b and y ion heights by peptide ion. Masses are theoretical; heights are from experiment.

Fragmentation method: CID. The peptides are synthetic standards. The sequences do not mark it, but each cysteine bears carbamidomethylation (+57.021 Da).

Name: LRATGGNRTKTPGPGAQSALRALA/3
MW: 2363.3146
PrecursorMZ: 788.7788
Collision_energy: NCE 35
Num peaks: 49
270.192 70 b2
341.230 20 b3
413.736 80 b8^2
430.277 30 y4
442.277 40 b4
450.767 30 y9^2
464.260 40 b9^2
499.299 20 b5
527.804 180 y11^2
543.361 70 y5
556.320 100 b6
578.831 40 b11^2
604.841 150 y13^2
614.398 70 y6
627.357 20 b12^2
655.365 110 y14^2
670.363 70 b7
701.430 280 y7
704.394 30 b14^2
719.412 50 y15^2
732.905 50 b15^2
768.424 619 b16^2
769.936 90 y16^2
826.464 30 b8
829.489 110 y8
832.453 90 b17^2
847.987 70 y17^2
875.969 50 b18^2
900.526 100 y9
905.008 20 y18^2
911.488 140 b19^2
927.512 70 b9
933.519 60 y19^2
957.548 90 y10
962.030 140 y20^2
968.030 120 b20^2
1012.553 250 y21^2
1046.080 10 b21^2
1048.072 999 y22^2
1054.600 170 y11
1055.607 110 b10
1081.599 30 b22^2
1111.622 160 y12
1138.141 20 b23^2
1208.675 490 y13
1309.722 70 y14
1310.729 40 b13
1437.817 50 y15
1538.865 40 y16

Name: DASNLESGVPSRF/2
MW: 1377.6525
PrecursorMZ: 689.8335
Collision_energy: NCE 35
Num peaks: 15
322.187 10 y2
501.230 40 b5
506.272 999 y4
596.801 30 y11^2
605.341 30 y5
607.294 80 b12^2
630.273 40 b6
662.362 50 y6
717.305 20 b7
749.394 90 y7
774.326 20 b8
873.395 619 b9
878.437 80 y8
991.521 20 y9
1057.480 10 b11

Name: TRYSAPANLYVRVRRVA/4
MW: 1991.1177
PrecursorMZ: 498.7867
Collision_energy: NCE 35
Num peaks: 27
258.156 42 b2
338.674 84 b6^2
340.214 14 y8^3
345.224 14 y3
374.193 28 b7^2
377.908 56 y9^3
415.923 183 y10^3
428.285 70 y7^2
431.214 28 b8^2
464.918 14 b12^3
471.953 760 y12^3
487.756 366 b9^2
501.326 28 y4
508.251 84 b4
509.817 267 y8^2
524.642 56 y14^3
549.974 14 b14^3
566.359 183 y9^2
579.289 999 b5
602.008 98 b15^3
623.381 647 y10^2
658.899 563 y11^2
707.425 324 y12^2
742.944 28 y13^2
747.378 98 b7
786.460 42 y14^2
861.421 84 b8

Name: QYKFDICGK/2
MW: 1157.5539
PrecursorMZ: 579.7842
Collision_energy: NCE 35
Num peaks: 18
204.134 80 y2
292.129 60 b2
364.165 210 y3
420.224 20 b3
434.223 240 y7^2
477.249 999 y4
478.221 190 b7^2
506.731 100 b8^2
515.755 180 y8^2
567.293 30 b4
592.276 360 y5
682.320 240 b5
739.344 769 y6
795.404 60 b6
867.439 460 y7
955.434 50 b7
1012.456 140 b8
1030.503 80 y8

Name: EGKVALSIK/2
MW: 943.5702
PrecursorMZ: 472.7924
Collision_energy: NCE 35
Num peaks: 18
147.113 100 y1
260.197 50 y2
315.166 40 b3
343.198 10 b7^2
347.229 190 y3
379.760 330 y7^2
399.740 20 b8^2
408.271 999 y8^2
414.235 90 b4
460.313 120 y4
485.272 40 b5
531.350 629 y5
598.356 30 b6
630.419 509 y6
685.388 30 b7
758.513 20 y7
798.472 120 b8
815.535 30 y8